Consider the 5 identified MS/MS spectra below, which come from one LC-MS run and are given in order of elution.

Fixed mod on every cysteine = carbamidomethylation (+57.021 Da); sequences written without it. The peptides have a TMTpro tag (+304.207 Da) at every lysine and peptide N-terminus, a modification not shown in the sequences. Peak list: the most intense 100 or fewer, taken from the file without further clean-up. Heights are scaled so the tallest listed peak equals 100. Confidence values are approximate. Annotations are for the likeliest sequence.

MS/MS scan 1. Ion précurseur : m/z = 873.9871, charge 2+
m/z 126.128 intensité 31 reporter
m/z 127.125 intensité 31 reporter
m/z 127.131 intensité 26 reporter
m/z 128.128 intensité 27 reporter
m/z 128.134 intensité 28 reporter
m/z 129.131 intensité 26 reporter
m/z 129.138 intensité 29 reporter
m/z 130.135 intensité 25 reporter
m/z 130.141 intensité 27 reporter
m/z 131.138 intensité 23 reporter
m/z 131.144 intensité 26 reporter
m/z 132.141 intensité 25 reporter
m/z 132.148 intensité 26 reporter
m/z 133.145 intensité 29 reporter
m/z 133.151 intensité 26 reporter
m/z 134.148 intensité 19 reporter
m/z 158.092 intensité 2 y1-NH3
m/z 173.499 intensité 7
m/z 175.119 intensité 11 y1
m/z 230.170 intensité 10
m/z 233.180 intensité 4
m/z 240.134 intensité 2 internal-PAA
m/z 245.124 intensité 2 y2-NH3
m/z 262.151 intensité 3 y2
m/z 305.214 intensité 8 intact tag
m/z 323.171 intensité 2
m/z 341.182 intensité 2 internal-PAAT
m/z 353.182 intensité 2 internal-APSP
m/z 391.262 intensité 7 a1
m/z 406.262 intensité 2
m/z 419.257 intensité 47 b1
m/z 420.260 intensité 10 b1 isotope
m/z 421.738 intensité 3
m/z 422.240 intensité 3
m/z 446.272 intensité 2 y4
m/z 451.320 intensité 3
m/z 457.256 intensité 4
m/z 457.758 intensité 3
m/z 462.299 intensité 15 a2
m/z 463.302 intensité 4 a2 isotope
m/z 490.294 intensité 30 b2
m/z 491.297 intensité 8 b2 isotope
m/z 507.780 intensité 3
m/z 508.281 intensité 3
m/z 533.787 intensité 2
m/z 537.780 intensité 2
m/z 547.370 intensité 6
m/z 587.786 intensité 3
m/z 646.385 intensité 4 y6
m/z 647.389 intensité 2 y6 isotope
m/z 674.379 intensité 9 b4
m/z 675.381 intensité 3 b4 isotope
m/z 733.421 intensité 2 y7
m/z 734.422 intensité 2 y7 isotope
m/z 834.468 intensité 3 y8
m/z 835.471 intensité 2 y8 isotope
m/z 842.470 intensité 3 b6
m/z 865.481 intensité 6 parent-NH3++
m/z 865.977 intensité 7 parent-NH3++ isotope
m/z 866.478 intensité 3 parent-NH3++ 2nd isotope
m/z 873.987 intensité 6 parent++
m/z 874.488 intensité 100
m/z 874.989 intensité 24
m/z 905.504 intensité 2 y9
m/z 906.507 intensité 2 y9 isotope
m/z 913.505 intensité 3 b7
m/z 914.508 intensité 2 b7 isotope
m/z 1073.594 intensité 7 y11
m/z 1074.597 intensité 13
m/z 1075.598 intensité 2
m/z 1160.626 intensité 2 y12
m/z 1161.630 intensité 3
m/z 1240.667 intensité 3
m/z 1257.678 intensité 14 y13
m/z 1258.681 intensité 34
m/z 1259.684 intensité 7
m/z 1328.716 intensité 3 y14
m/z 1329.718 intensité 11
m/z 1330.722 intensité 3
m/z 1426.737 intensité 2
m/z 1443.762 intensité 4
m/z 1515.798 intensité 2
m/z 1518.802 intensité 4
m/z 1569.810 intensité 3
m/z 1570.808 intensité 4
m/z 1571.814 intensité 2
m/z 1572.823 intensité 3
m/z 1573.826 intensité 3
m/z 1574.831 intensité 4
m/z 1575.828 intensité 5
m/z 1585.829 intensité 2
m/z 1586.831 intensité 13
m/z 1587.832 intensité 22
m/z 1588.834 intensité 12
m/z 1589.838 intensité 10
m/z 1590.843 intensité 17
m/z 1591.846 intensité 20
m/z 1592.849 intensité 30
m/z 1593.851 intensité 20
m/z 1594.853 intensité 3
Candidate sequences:
1. NAPSPAATSSLAISR | 0.99
Monoisotopic mass: 1745.9597 Da
Precursor error: -0.0 ppm
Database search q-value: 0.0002

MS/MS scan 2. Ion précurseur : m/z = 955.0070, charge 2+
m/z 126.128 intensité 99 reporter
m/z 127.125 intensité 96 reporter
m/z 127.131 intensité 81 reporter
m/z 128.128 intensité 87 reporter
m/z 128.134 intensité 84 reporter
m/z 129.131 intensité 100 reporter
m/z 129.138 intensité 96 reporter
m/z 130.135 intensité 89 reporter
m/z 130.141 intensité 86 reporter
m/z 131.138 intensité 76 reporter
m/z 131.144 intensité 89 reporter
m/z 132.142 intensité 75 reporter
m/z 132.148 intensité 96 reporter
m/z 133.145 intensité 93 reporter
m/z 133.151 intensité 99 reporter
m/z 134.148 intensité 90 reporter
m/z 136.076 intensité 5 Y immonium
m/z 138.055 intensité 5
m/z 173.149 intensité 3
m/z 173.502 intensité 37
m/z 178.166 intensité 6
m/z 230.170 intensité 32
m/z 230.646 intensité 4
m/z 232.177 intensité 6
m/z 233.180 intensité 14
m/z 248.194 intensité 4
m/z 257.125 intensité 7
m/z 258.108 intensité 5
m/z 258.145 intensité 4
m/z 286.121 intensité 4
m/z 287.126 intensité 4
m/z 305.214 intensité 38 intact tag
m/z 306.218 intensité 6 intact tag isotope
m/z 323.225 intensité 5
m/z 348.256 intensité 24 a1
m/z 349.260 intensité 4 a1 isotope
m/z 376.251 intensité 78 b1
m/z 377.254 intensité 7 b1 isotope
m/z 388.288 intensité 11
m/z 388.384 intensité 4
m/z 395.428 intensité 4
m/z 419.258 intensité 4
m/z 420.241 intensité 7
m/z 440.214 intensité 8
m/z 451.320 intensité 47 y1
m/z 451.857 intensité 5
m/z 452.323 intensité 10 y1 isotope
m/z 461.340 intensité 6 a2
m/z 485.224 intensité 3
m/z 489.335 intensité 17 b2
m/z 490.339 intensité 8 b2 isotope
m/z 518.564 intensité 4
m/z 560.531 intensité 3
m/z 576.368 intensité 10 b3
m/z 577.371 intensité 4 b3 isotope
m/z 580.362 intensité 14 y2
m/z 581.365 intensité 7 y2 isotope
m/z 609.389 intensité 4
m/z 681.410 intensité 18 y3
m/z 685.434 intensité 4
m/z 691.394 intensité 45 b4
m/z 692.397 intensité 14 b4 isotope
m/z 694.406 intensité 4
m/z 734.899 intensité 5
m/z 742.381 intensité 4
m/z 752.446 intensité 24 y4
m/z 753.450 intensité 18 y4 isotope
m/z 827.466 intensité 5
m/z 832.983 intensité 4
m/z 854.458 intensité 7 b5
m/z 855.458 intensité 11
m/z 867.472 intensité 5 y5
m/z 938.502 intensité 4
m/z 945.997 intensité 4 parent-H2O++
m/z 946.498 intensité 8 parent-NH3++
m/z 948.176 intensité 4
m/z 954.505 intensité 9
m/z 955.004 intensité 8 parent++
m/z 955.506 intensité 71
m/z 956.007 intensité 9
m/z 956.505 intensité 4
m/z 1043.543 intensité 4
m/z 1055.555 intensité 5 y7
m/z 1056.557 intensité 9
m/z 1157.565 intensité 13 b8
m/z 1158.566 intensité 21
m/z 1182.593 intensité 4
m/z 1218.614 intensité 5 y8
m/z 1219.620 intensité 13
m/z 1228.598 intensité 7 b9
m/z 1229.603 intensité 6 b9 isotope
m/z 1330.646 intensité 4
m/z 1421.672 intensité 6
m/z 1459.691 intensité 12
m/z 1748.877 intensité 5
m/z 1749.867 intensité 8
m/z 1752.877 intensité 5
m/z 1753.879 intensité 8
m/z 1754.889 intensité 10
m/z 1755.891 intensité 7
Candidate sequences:
1. ALSDYTSDATEK | 0.99
Monoisotopic mass: 1907.9973 Da
Precursor error: +1.1 ppm
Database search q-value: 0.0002

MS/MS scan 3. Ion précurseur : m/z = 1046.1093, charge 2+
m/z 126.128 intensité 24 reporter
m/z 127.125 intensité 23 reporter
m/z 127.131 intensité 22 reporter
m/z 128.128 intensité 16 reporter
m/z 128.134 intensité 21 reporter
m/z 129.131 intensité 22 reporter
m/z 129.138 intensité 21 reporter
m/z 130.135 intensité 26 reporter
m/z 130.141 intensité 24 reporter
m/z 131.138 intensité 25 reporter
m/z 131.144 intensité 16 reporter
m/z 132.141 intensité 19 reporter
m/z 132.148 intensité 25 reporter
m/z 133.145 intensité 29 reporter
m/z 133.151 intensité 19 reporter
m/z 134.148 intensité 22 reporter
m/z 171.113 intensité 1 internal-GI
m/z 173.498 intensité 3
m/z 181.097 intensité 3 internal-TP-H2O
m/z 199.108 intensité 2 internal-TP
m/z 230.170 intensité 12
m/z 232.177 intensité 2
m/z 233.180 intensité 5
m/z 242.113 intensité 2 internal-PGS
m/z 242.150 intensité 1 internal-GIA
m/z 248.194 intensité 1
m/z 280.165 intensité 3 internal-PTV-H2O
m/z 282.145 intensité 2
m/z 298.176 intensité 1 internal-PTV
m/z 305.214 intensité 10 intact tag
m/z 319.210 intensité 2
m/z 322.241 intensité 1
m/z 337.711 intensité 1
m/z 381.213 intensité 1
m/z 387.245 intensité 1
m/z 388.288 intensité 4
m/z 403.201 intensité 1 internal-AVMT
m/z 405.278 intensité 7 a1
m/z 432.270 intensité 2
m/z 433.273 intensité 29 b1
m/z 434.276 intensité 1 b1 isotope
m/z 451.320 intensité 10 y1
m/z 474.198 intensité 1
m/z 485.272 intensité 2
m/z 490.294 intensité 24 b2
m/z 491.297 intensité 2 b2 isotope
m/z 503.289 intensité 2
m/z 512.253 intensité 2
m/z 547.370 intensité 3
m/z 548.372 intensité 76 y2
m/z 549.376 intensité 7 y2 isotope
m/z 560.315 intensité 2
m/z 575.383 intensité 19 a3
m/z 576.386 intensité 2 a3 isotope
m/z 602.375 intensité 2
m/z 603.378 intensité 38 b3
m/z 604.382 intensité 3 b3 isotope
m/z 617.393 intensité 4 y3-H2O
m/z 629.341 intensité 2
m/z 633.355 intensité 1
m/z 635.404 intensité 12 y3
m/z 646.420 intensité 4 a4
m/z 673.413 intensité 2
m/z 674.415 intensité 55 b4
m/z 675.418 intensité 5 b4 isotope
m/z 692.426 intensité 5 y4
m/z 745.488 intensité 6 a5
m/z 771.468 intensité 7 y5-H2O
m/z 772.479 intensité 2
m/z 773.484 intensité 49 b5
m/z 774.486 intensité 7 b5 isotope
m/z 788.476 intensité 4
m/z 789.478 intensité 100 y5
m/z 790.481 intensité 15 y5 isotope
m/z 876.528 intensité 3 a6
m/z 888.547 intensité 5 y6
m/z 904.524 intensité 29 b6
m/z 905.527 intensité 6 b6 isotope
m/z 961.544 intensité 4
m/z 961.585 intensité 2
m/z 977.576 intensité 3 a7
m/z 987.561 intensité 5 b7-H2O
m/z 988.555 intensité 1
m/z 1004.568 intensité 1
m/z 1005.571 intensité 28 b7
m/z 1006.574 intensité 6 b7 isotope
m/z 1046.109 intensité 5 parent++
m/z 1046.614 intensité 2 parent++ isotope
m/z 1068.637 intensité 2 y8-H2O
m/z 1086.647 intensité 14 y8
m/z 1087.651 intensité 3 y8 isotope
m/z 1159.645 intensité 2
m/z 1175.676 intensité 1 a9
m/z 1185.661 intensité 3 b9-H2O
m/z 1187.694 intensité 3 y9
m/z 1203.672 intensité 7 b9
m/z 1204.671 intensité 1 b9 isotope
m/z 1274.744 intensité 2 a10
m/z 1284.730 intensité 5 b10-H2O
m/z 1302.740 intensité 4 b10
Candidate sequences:
1. QGIAVMTPTVPGSPK | 0.99
Monoisotopic mass: 2090.2055 Da
Precursor error: -0.7 ppm
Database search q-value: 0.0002

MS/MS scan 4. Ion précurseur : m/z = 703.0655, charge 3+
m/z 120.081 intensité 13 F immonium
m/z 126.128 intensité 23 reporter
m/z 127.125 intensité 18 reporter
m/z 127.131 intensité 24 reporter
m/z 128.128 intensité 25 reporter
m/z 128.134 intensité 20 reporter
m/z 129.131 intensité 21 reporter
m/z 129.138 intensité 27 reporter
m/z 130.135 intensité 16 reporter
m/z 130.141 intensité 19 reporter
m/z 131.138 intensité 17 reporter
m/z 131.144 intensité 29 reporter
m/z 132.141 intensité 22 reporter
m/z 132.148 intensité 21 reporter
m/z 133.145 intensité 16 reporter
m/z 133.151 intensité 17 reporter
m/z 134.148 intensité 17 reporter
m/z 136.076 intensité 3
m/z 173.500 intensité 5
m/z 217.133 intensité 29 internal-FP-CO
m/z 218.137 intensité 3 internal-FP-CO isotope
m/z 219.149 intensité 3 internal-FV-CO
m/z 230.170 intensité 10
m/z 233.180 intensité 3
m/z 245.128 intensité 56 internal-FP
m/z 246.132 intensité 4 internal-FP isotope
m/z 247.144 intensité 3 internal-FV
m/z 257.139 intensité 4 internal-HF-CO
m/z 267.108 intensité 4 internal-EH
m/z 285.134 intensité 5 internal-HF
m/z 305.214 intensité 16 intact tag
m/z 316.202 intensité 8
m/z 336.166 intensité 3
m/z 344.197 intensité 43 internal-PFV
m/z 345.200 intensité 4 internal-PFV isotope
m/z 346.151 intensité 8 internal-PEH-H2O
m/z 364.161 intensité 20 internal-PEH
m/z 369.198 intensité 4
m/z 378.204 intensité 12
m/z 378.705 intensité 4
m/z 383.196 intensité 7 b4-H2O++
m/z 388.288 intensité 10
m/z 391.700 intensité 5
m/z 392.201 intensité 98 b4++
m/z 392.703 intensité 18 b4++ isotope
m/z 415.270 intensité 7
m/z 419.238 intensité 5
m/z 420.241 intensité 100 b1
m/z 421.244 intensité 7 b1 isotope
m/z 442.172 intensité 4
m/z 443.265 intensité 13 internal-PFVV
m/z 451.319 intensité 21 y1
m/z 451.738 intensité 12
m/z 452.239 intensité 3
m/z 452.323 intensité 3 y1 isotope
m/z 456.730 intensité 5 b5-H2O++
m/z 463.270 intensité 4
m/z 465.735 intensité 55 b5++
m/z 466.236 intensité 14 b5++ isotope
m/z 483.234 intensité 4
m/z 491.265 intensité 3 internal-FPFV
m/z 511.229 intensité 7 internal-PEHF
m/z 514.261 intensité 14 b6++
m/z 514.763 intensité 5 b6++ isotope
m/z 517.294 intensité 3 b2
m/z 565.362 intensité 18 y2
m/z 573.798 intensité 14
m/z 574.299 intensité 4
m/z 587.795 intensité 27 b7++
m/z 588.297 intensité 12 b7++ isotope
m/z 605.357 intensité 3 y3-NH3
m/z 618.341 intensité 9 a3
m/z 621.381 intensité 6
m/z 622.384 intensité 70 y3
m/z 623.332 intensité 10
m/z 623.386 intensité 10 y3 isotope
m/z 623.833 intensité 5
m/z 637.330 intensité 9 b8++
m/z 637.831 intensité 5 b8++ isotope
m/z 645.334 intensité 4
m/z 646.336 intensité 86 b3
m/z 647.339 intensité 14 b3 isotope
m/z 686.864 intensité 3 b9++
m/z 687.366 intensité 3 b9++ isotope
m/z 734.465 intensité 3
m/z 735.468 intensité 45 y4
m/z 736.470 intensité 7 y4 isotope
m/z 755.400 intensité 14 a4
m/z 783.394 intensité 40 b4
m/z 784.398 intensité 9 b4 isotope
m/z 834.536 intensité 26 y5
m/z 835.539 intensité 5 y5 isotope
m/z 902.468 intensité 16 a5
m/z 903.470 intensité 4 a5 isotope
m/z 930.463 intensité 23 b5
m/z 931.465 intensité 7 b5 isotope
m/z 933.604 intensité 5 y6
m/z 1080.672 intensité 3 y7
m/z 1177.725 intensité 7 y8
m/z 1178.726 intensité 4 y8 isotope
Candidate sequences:
1. DPEHFPFVVLGNK | 0.99
Monoisotopic mass: 2106.1759 Da
Precursor error: -0.6 ppm
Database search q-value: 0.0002

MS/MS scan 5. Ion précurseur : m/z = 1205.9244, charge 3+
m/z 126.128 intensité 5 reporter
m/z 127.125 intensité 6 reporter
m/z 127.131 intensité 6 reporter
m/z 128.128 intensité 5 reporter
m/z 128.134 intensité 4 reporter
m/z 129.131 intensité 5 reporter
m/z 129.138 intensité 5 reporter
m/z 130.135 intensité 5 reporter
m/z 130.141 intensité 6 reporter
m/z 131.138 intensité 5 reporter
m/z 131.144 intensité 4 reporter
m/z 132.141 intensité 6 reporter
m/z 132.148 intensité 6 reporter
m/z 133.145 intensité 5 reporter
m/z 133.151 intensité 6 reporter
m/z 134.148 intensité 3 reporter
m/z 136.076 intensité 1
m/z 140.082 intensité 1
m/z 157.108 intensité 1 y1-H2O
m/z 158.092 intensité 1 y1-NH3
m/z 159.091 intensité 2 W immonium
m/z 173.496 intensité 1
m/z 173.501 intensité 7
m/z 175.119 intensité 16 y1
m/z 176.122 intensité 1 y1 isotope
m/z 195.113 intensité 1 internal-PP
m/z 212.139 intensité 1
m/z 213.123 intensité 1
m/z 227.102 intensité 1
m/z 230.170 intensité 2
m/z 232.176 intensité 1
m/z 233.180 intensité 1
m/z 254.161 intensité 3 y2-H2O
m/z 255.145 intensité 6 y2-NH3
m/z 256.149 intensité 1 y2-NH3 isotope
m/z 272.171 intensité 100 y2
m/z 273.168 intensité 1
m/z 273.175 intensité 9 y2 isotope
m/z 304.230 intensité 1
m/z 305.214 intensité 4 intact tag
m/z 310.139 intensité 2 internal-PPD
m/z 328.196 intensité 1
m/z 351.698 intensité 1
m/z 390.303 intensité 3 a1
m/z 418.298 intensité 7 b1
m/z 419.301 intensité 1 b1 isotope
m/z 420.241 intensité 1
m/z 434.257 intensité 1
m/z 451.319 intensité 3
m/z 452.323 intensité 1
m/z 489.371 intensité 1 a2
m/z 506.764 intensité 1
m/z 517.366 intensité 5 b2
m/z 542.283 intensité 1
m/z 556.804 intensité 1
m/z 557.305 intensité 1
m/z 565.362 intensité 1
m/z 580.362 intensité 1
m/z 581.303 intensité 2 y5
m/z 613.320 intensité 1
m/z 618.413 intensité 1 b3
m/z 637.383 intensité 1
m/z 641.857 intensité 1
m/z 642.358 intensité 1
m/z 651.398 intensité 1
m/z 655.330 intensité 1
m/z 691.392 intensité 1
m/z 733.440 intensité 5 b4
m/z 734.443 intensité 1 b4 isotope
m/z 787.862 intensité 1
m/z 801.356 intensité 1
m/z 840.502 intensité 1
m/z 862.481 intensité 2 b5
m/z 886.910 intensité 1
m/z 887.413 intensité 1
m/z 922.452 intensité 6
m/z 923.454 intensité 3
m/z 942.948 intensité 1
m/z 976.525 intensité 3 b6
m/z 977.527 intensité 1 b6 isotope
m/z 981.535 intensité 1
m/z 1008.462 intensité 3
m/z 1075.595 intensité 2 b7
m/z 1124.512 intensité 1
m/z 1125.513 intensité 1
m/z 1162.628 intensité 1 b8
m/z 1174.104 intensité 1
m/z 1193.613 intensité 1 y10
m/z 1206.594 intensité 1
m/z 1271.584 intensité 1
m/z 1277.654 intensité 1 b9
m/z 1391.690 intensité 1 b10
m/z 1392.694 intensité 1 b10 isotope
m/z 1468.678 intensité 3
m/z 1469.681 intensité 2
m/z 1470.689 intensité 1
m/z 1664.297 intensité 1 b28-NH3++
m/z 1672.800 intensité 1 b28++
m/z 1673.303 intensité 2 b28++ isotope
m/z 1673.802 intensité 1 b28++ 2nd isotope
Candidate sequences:
1. LVTDENVSDNWAIDSSAVSDWNVGRPPDPR | 0.90
Monoisotopic mass: 3614.7562 Da
Precursor error: -1.3 ppm
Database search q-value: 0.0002

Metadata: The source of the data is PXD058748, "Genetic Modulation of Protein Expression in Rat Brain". Species: Rattus norvegicus. Brain proteomes of two parental rat strains and 29 HXB/BXH recombinant inbred strains were profiled by TMT-based proteomics to map genetic regulation of protein expression. Runs are fractions of pooled TMT-labelled samples, so individual strains are mixed within each run. The peptides come from proteins digested with trypsin. Setup: Orbitrap Fusion, HCD.